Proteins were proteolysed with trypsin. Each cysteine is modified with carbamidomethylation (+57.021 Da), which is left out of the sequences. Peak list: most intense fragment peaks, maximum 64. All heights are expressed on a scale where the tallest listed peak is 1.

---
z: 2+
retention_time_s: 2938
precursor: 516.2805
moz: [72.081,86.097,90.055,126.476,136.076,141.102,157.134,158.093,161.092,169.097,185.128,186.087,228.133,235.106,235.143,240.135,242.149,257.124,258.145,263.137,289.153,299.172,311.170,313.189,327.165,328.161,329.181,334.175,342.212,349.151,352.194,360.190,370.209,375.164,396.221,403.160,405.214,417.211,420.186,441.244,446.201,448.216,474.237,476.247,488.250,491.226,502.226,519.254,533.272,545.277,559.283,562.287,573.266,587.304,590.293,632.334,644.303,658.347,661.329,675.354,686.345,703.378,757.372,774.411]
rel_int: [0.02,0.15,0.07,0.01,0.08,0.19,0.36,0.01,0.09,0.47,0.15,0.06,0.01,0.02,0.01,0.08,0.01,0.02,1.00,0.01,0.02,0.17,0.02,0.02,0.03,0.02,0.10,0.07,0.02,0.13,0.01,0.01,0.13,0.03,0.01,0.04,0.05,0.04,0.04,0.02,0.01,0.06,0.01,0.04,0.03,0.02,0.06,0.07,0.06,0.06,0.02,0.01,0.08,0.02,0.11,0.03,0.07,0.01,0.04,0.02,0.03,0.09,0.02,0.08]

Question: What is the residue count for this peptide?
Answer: 11 residues in total.

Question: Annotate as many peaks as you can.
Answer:
y1+: 90.055
y2+: 161.092
y3+: 258.145
y4+: 329.181
b2+: 185.128
b3+: 299.172
b4+: 370.209
b5+: 533.272
b6+: 632.334
b7+: 703.378
b8+: 774.411
y3-H2O+: 240.135
y4-H2O+: 311.170
b4-H2O+: 352.194
b7-NH3+: 686.345
a2+: 157.134
a4+: 342.212
int. AP-CO: 141.102
int. NA-CO: 158.093
int. AP: 169.097
int. NA: 186.087
int. IN: 228.133
int. AY: 235.106
int. YV-CO: 235.143
int. VAA: 242.149
int. YV: 263.137
int. AYV: 334.175
int. NAY: 349.151
int. AYVA: 405.214
int. NAYV: 448.216
Imm-V: 72.081
Imm-L/I: 86.097
Imm-Y: 136.076

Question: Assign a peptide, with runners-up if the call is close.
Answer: AINAYVAAPAA
Certainty: 99%

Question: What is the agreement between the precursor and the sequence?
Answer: The theoretical m/z is 516.2796, which gives an error of +1.6 ppm.

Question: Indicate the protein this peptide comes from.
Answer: Nascent polypeptide-associated complex subunit alpha-like UBA domain-containing protein (SMACR_04835, A0A8S8ZVA1), residues 115 to 125.

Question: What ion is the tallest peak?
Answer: You are looking at y3+ at m/z 258.145, which corresponds to the last 3 residues (PAA), charge 1+.

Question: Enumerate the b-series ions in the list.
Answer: b2, b3, b4, b5, b6, b7 and b8.